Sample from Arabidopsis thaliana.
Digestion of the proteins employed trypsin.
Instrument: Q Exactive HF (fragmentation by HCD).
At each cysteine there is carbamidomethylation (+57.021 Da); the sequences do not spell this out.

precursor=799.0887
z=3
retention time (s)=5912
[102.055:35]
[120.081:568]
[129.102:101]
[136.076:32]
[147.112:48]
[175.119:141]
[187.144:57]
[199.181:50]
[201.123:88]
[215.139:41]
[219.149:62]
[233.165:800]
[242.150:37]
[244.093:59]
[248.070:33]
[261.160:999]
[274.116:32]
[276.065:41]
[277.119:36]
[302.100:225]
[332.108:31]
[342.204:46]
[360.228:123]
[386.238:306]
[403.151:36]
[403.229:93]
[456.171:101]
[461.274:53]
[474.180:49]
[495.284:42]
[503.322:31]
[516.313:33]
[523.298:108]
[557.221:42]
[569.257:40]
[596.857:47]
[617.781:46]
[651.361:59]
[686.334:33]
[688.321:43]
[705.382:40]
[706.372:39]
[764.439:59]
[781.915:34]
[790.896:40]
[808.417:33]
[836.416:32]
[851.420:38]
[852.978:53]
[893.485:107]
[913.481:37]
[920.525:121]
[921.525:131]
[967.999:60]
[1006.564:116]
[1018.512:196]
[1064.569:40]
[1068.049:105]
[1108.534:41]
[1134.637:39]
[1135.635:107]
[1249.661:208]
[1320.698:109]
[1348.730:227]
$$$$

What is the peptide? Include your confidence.
LFVTN[Deamidated]DAATIVNELEIQHPAAK, high

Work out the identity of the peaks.
147.112: y1; 386.238: y4; 523.298: y5; 651.361: y6; 764.439: y7; 893.485: y8; 1006.564: y9; 1249.661: y11; 1348.730: y12; 781.915: y14++; 852.978: y16++; 967.999: y18++; 1018.512: y19++; 1068.049: y20++; 261.160: b2; 360.228: b3; 461.274: b4; 129.102: y1-H2O; 201.123: y2-NH3; 495.284: y9-NH3++; 233.165: a2; 187.144: int. TI-CO; 215.139: int. TI; 242.150: int. IQ; 244.093: int. NE; 302.100: int. N[Deamidated]DA; 332.108: int. TN[Deamidated]D; 102.055: imm E; 120.081: imm F

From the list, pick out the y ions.
y1, y4, y5, y6, y7, y8, y9, y11, y12, y14, y16, y18, y19 and y20.

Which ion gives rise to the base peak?
The peak at m/z 261.160 is assigned to b2, which represents the first 2 residues (LF), charge 1+.